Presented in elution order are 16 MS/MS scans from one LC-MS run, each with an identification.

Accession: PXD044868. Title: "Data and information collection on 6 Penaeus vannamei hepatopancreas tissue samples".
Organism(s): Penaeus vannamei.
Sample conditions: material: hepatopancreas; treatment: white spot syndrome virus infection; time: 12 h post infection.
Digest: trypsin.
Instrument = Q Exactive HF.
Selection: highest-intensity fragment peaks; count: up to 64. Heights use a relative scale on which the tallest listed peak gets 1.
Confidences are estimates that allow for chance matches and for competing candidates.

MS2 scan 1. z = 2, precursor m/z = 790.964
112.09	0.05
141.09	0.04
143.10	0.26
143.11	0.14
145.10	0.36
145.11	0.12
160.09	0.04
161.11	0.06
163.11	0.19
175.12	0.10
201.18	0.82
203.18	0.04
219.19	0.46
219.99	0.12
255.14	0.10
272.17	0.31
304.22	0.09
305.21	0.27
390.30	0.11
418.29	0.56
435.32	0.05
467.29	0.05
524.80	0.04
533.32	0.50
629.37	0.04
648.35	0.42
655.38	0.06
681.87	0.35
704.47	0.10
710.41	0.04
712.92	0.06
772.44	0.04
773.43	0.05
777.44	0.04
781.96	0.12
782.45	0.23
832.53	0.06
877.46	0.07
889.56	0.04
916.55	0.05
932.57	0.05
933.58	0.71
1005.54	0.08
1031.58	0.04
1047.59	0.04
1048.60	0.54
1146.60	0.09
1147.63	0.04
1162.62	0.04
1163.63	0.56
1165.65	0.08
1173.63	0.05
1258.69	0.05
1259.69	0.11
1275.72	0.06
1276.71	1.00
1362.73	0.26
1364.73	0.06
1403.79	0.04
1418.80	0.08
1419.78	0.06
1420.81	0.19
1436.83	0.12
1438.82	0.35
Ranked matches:
1. (+304.21)-IDDTQK(+304.21)PR 99%
Modifications: an iTRAQ 8-plex tag on the N-terminus and an iTRAQ 8-plex tag on K6
Monoisotopic mass: 1579.9143 Da
Peak assignments: imm. R-NH3 at 112.09, y(1) at 175.12, y(2)-NH3 at 255.14, y(2) at 272.17, tag ion at 305.21, a(1) at 390.30, b(1) at 418.29, y(5)++ at 467.29, y(6)++ at 524.80, b(2) at 533.32, b(3) at 648.35, b(6)++ at 655.38, y(3) at 704.47, internal DTQK(+304.21) at 777.44, prec-H2O++ at 781.96, prec-NH3++ at 782.45, y(4) at 832.53, b(5) at 877.46, y(5)-NH3 at 916.55, y(5) at 933.58, y(6)-NH3 at 1031.58, y(6) at 1048.60, y(7)-NH3 at 1146.60, y(7) at 1163.63

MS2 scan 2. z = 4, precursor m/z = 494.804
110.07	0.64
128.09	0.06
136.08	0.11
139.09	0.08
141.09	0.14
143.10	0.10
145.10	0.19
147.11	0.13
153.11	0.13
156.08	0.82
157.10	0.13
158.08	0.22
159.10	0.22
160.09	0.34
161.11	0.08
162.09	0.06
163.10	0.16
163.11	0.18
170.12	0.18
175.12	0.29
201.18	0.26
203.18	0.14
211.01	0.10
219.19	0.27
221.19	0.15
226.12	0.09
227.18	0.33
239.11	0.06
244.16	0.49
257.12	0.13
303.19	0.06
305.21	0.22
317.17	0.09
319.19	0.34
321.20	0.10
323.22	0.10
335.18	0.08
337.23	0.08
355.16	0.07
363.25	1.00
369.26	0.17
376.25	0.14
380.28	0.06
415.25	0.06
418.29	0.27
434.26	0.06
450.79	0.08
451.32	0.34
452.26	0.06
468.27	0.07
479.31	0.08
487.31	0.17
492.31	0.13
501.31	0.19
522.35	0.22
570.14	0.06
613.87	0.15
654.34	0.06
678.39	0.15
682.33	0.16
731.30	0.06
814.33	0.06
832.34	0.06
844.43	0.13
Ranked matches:
1. (+304.21)-K(+304.21)YTPQEVAK(+304.21) 90%
Modifications: an iTRAQ 8-plex tag on the N-terminus, an iTRAQ 8-plex tag on K1 and an iTRAQ 8-plex tag on K9
Monoisotopic mass: 1975.1870 Da
Peak assignments: imm. Y at 136.08, b(1)++ at 369.26, b(2)++ at 450.79, y(1) at 451.32, b(3)-H2O++ at 492.31, b(3)++ at 501.31, y(2) at 522.35, b(5)++ at 613.87, b(6)++ at 678.39

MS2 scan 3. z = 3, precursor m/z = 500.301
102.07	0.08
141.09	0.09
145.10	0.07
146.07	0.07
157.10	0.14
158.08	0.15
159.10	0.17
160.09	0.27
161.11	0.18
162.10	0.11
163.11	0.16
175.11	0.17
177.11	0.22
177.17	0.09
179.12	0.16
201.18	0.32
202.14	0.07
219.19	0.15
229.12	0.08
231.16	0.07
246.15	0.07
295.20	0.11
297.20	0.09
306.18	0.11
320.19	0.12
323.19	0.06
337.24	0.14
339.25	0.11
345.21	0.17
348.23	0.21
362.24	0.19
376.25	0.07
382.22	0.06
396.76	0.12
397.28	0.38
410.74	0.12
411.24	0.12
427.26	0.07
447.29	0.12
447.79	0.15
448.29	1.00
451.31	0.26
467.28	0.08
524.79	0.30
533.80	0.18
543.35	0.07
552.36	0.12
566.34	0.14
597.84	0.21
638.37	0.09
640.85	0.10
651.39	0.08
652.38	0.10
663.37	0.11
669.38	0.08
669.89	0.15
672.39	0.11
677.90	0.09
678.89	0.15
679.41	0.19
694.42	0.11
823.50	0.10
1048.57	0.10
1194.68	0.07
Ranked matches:
1. (+304.21)-RVEMLDK(+304.21) 95%
Modifications: an iTRAQ 8-plex tag on the N-terminus and an iTRAQ 8-plex tag on K7
Monoisotopic mass: 1497.8799 Da
Peak assignments: b(1)++ at 231.16, b(3)++ at 345.21, b(4)++ at 410.74, b(4)++ isotope at 411.24, y(1) at 451.31, b(5)++ at 467.28, b(6)++ at 524.79, b(2)-NH3 at 543.35, y(2) at 566.34, b(3)-NH3 at 672.39, b(6) at 1048.57

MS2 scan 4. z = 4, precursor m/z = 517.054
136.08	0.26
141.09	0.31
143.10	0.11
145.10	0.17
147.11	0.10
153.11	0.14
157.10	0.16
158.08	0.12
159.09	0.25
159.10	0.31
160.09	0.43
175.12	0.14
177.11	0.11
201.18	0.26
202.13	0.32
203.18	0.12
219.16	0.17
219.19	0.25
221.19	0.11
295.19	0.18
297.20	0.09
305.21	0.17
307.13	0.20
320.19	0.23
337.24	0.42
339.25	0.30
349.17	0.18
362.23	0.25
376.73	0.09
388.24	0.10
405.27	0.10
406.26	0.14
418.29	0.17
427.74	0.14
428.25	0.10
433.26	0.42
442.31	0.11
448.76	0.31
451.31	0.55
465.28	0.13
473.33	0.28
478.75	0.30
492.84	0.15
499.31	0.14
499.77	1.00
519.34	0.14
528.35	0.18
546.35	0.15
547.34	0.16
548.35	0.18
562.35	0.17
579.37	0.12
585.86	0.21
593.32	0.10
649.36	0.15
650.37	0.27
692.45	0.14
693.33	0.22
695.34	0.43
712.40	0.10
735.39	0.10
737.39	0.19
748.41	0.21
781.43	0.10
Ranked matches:
1. (+304.21)-TLNDFDATK(+304.21)K(+304.21) 90%
Modifications: an iTRAQ 8-plex tag on the N-terminus, an iTRAQ 8-plex tag on K9 and an iTRAQ 8-plex tag on K10
Monoisotopic mass: 2064.1983 Da
Peak assignments: b(1) at 406.26, y(2)++ at 442.31, y(1) at 451.31, y(3)++ at 492.84, b(2) at 519.34, y(4)++ at 528.35, y(5)++ at 585.86, b(4) at 748.41

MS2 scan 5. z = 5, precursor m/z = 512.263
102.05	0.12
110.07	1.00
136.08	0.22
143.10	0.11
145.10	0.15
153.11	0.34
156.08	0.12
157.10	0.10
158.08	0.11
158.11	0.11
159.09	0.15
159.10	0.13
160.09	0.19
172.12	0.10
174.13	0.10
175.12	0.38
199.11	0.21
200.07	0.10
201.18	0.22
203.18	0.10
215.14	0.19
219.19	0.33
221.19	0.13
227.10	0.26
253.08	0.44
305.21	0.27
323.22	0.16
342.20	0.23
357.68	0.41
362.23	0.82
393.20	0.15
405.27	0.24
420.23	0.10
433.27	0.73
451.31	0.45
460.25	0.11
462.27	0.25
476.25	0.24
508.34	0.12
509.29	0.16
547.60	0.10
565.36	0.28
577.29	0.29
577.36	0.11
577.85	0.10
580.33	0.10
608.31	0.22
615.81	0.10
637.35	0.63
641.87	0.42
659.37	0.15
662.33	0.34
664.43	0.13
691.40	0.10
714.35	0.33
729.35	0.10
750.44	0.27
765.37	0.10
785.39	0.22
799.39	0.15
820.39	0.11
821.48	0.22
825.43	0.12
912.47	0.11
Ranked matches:
1. (+304.21)-GAPEIEQAGHDHVLHWTAER 90%
Modifications: an iTRAQ 8-plex tag on the N-terminus
Monoisotopic mass: 2556.2776 Da
Peak assignments: imm. E at 102.05, imm. H at 110.07, imm. W at 159.09, y(1) at 175.12, b(1) at 362.23, a(2) at 405.27, b(2) at 433.27, y(4) at 476.25, b(4) at 659.37, y(5) at 662.33, y(12)++ at 729.35, b(12)-NH3++ at 765.37, y(6) at 799.39, y(14)-NH3++ at 820.39, y(7) at 912.47

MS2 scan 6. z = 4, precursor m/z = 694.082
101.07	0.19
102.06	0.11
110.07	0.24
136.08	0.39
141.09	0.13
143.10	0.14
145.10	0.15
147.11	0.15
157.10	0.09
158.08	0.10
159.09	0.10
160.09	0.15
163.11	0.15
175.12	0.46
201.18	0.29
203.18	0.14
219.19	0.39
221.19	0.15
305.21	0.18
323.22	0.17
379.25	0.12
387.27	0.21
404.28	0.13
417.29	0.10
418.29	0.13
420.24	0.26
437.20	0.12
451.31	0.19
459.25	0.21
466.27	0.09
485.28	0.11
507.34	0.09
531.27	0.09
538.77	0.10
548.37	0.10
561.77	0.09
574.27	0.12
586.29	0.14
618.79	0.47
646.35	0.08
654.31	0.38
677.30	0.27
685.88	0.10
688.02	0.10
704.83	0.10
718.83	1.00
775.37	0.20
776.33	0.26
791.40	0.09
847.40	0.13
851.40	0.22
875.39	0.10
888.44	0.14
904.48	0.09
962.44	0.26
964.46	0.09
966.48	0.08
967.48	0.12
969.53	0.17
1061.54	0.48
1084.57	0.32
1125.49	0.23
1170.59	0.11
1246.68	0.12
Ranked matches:
1. (+304.21)-ARDDDSGTNAEIVYSVSDDHFR 99%
Modifications: an iTRAQ 8-plex tag on the N-terminus
Monoisotopic mass: 2772.2894 Da
Peak assignments: imm. E at 102.06, imm. H at 110.07, imm. Y at 136.08, y(1) at 175.12, internal YSVS at 437.20, y(3) at 459.25, b(8)++ at 561.77, y(4) at 574.27, b(9)++ at 618.79, b(10)++ at 654.31, b(11)++ at 718.83, b(12)++ at 775.37, y(6) at 776.33, y(7) at 875.39, y(8) at 962.44, b(6) at 964.46, y(9) at 1125.49

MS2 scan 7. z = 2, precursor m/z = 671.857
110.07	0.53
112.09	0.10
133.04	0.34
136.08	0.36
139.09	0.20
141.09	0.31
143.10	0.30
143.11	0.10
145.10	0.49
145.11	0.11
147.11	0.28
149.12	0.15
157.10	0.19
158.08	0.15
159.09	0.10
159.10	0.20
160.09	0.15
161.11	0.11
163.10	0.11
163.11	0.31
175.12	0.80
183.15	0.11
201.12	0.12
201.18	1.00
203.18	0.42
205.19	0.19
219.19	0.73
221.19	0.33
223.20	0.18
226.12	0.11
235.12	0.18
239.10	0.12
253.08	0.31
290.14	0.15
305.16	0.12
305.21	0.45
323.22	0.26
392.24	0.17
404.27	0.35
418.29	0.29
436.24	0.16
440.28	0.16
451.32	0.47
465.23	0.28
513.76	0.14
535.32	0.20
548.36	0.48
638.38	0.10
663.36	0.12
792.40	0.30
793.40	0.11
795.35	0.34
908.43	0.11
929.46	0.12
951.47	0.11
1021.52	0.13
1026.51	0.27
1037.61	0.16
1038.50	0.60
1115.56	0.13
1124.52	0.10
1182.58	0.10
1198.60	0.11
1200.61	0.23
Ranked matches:
1. (+304.21)-SC(+57.02)QDILFR 90%
Modifications: an iTRAQ 8-plex tag on the N-terminus and carbamidomethylation on C2
Monoisotopic mass: 1341.7018 Da
Peak assignments: imm. R-NH3 at 112.09, imm. C(cam) at 133.04, y(1) at 175.12, y(2)-NH3 at 305.16, b(1) at 392.24, y(4) at 548.36, y(5) at 663.36, b(4) at 795.35, b(5) at 908.43, y(7) at 951.47, b(6) at 1021.52

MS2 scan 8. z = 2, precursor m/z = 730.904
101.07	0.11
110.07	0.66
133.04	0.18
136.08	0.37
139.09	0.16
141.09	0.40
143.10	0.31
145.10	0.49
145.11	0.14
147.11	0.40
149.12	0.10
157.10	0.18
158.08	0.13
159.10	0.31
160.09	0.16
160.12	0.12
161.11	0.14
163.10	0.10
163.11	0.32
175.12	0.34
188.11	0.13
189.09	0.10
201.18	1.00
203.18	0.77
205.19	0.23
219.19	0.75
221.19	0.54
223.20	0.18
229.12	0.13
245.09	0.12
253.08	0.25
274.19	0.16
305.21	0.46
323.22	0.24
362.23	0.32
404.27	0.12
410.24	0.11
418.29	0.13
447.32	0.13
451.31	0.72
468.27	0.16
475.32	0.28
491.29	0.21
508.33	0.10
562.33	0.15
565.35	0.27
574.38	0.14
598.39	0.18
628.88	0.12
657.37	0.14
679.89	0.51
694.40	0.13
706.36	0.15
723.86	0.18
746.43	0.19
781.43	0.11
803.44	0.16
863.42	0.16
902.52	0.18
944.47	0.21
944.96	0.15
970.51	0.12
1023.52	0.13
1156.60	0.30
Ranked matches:
1. (+304.21)-WAEGDFK(+304.21) 90%
Modifications: an iTRAQ 8-plex tag on the N-terminus and an iTRAQ 8-plex tag on K7
Monoisotopic mass: 1459.7921 Da
Peak assignments: y(1) at 451.31, b(1) at 491.29, b(2) at 562.33, y(2) at 598.39, b(5) at 863.42, y(6) at 970.51

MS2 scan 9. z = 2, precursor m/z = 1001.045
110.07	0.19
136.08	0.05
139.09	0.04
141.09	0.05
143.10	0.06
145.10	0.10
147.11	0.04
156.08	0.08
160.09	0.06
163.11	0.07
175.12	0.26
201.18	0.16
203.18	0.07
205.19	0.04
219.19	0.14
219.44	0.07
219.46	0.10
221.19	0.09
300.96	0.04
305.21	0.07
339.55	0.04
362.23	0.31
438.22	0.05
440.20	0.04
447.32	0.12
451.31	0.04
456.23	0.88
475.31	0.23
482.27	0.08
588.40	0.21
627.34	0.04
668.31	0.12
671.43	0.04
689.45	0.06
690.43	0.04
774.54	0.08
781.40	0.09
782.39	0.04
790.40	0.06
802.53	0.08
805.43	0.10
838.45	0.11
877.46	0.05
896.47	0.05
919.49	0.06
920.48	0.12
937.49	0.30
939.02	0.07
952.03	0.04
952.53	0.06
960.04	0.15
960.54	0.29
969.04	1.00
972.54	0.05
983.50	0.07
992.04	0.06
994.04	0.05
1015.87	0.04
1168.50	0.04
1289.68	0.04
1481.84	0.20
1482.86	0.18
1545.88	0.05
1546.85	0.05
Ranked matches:
1. (+304.21)-GILTIM(+15.99)DLRPDHSGR 99%
Modifications: an iTRAQ 8-plex tag on the N-terminus and oxidation on M6
Monoisotopic mass: 2000.0780 Da
Peak assignments: imm. H at 110.07, y(1) at 175.12, b(1) at 362.23, y(4)-H2O at 438.22, a(2) at 447.32, y(4) at 456.23, b(2) at 475.31, internal DLRP at 482.27, b(3) at 588.40, y(6) at 668.31, b(4)-H2O at 671.43, b(4) at 689.45, b(5) at 802.53, y(8)-H2O at 919.49, y(8)-NH3 at 920.48, y(8) at 937.49, prec-CH4SO++ at 969.04, prec-H2O++ at 992.04, b(11) at 1545.88

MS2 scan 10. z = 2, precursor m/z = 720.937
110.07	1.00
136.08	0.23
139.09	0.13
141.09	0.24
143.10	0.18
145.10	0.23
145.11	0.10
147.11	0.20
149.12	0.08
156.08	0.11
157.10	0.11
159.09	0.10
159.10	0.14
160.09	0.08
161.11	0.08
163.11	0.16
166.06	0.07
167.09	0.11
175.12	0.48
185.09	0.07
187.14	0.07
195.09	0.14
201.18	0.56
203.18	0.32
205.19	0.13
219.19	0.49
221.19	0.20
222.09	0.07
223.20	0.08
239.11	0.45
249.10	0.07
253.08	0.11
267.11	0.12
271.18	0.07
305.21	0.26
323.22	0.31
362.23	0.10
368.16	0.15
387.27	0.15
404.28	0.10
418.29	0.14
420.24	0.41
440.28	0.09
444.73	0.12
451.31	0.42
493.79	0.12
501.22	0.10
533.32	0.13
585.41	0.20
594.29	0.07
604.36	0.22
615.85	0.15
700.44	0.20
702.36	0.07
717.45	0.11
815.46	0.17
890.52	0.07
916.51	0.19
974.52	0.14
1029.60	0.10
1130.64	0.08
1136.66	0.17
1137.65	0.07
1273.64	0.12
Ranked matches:
1. (+304.21)-DLAIC(+57.02)IK(+304.21) 90%
Modifications: an iTRAQ 8-plex tag on the N-terminus, carbamidomethylation on C5 and an iTRAQ 8-plex tag on K7
Monoisotopic mass: 1439.8631 Da
Peak assignments: tag ion at 305.21, b(1) at 420.24, y(1) at 451.31, b(2) at 533.32, b(3) at 604.36, b(4) at 717.45

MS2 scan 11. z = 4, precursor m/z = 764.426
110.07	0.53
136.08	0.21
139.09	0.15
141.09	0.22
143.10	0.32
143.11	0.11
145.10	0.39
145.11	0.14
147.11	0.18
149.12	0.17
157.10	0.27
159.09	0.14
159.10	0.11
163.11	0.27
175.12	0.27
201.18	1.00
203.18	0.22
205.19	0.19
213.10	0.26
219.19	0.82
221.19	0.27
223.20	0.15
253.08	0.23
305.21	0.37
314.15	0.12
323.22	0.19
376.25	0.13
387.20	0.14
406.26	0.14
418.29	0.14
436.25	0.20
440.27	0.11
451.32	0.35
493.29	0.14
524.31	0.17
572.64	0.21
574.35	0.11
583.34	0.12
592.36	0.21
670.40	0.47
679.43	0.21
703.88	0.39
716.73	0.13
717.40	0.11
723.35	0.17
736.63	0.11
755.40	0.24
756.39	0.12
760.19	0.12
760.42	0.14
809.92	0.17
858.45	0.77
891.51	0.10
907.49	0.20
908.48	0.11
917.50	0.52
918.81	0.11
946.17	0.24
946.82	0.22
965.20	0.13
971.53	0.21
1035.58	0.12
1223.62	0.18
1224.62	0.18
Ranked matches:
1. (+304.21)-TSVWEK(+304.21)PPDLMDRPDVEK(+304.21) 99%
Modifications: an iTRAQ 8-plex tag on the N-terminus, an iTRAQ 8-plex tag on K6 and an iTRAQ 8-plex tag on K18
Monoisotopic mass: 3053.6624 Da
Peak assignments: imm. W at 159.09, b(1) at 406.26, y(1) at 451.32, b(2) at 493.29, y(6)++ at 524.31, y(12)+++ at 572.64, b(3)-H2O at 574.35, b(3) at 592.36, b(6)++ at 670.40, y(3) at 679.43, y(9)++ at 703.88, y(13)+++ at 716.73, y(11)++ at 809.92, y(12)++ at 858.45, y(5) at 891.51

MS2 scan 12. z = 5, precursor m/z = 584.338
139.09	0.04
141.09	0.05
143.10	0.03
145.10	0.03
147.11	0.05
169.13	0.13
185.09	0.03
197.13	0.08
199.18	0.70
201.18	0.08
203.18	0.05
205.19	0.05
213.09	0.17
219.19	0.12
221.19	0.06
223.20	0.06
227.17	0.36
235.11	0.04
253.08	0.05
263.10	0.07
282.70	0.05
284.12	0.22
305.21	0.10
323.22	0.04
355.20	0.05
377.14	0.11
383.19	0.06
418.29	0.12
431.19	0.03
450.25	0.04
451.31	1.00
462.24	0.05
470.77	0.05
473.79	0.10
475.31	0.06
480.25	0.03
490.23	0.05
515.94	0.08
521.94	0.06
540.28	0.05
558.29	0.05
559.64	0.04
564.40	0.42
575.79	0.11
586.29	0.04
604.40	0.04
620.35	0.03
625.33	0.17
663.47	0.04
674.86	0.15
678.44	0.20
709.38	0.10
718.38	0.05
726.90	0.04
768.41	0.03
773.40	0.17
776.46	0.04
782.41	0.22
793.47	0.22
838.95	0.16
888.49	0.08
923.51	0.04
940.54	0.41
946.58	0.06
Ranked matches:
1. (+304.21)-VTDHQGHAVVSQLVPVPDAVLK(+304.21) 99%
Modifications: an iTRAQ 8-plex tag on the N-terminus and an iTRAQ 8-plex tag on K22
Monoisotopic mass: 2916.6646 Da
Peak assignments: internal VP-CO at 169.13, internal PD-CO at 185.09, internal VP at 197.13, internal PD at 213.09, y(2)++ at 282.70, internal PDA at 284.12, internal VPDA at 383.19, b(10)+++ at 450.25, y(1) at 451.31, y(6)++ at 473.79, b(12)+++ at 521.94, b(7)++ at 540.28, b(13)+++ at 559.64, y(2) at 564.40, b(8)++ at 575.79, b(3) at 620.35, b(9)++ at 625.33, y(3) at 663.47, b(10)++ at 674.86, b(11)-H2O++ at 709.38, b(11)++ at 718.38, b(12)-H2O++ at 773.40, y(12)-H2O++ at 776.46, b(12)++ at 782.41, b(13)++ at 838.95, b(14)++ at 888.49, y(6) at 946.58

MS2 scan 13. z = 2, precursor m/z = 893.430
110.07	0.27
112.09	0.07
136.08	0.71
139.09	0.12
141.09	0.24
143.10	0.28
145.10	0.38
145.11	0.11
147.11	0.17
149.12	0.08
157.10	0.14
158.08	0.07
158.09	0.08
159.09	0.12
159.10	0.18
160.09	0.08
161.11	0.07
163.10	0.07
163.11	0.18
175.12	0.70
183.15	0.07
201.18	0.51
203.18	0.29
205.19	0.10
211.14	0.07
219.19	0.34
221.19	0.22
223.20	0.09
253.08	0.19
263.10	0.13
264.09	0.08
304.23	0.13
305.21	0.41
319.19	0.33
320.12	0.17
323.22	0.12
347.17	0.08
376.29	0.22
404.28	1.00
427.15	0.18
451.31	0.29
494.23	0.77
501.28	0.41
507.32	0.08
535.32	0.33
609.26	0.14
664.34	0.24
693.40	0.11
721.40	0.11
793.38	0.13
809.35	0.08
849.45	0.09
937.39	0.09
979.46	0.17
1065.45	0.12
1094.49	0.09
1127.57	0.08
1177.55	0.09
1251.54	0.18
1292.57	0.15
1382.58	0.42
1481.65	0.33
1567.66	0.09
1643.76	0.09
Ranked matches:
1. (+304.21)-VMWQQAEDFGDR 99%
Modifications: an iTRAQ 8-plex tag on the N-terminus
Monoisotopic mass: 1784.8459 Da
Peak assignments: imm. R-NH3 at 112.09, y(1)-NH3 at 158.09, imm. W at 159.09, y(1) at 175.12, internal DFG at 320.12, y(3) at 347.17, a(1) at 376.29, b(1) at 404.28, y(4) at 494.23, a(2) at 507.32, b(2) at 535.32, y(5) at 609.26, a(3) at 693.40, b(3) at 721.40, y(7) at 809.35, b(4) at 849.45, y(8) at 937.39, y(9) at 1065.45, y(10) at 1251.54, y(11) at 1382.58

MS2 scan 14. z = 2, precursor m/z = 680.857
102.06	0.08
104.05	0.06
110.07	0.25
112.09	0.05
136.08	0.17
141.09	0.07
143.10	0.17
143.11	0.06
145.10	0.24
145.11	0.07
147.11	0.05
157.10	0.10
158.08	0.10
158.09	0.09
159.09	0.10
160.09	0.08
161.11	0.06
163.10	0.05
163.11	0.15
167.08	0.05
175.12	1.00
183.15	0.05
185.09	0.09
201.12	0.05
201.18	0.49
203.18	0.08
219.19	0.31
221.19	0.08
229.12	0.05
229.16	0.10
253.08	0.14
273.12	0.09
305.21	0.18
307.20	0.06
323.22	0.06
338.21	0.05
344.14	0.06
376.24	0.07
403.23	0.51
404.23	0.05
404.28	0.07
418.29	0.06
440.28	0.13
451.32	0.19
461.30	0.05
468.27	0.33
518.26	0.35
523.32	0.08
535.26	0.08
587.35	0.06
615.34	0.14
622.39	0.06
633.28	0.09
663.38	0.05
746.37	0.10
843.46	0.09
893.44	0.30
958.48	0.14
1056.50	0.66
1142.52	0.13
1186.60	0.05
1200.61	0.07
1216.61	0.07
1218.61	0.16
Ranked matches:
1. (+304.21)-YFLDDLDR 99%
Modifications: an iTRAQ 8-plex tag on the N-terminus
Monoisotopic mass: 1359.6977 Da
Peak assignments: imm. R-NH3 at 112.09, imm. Y at 136.08, y(1)-NH3 at 158.09, y(1) at 175.12, y(2)-NH3 at 273.12, internal LDD at 344.14, y(3) at 403.23, a(1) at 440.28, b(1) at 468.27, y(4) at 518.26, a(2) at 587.35, b(2) at 615.34, y(5) at 633.28, y(6) at 746.37, b(4) at 843.46, y(7) at 893.44, b(5) at 958.48, b(7) at 1186.60

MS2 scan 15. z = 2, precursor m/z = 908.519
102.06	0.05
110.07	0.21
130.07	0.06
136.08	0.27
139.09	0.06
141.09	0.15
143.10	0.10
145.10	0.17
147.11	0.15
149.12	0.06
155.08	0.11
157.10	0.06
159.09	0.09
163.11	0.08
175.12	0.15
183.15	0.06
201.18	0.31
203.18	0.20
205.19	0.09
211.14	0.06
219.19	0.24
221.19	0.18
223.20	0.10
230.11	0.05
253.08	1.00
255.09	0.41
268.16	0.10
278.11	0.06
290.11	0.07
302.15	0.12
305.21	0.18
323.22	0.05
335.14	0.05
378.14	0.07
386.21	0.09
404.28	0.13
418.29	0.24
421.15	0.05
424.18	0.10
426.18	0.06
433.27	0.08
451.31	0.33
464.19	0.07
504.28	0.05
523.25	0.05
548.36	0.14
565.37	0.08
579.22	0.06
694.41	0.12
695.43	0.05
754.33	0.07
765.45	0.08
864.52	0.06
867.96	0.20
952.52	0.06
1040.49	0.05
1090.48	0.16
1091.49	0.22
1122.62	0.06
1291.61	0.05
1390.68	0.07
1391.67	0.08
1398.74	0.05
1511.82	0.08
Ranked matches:
1. (+304.21)-LFEAVEESGVK(+304.21) 90%
Modifications: an iTRAQ 8-plex tag on the N-terminus and an iTRAQ 8-plex tag on K11
Monoisotopic mass: 1815.0239 Da
Peak assignments: imm. E at 102.06, b(1) at 418.29, y(1) at 451.31, b(2) at 565.37, b(3) at 694.41, b(4) at 765.45, b(5) at 864.52, y(6) at 952.52, b(7) at 1122.62, y(10) at 1398.74

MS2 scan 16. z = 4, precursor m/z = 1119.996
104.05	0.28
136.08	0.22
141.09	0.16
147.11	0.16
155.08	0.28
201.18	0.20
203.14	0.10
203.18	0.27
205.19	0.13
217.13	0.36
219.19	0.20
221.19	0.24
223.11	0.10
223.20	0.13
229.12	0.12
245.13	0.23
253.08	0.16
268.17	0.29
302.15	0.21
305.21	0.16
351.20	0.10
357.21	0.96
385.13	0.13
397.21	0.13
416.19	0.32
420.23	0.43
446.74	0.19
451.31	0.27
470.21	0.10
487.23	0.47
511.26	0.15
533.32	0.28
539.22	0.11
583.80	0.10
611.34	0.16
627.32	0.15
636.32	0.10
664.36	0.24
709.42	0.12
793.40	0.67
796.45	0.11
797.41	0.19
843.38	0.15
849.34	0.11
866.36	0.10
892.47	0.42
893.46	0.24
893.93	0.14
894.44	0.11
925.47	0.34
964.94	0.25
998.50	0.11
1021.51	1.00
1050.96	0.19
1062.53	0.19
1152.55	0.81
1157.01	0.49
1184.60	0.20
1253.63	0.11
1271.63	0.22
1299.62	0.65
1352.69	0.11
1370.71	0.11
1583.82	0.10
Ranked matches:
1. (+304.21)-DIMEVEMFPFGNASYEPDGDGWSFTC(+57.02)QHGAGEC(+57.02)K(+304.21) 99%
Modifications: an iTRAQ 8-plex tag on the N-terminus, carbamidomethylation on C26, carbamidomethylation on C33 and an iTRAQ 8-plex tag on K34
Monoisotopic mass: 4475.9693 Da
Peak assignments: imm. M at 104.05, imm. Y at 136.08, internal FP-CO at 217.13, internal EV at 229.12, internal FP at 245.13, internal PFG at 302.15, internal PDGD at 385.13, internal PFGN at 416.19, b(1) at 420.23, y(1) at 451.31, internal PFGNA at 487.23, b(2) at 533.32, y(2) at 611.34, b(3) at 664.36, b(4) at 793.40, y(4) at 797.41, y(12)++ at 843.38, b(5) at 892.47, y(6) at 925.47, y(14)++ at 964.94, b(6) at 1021.51, y(16)++ at 1050.96, y(7) at 1062.53, b(7) at 1152.55, y(18)++ at 1157.01, a(8) at 1271.63, b(8) at 1299.62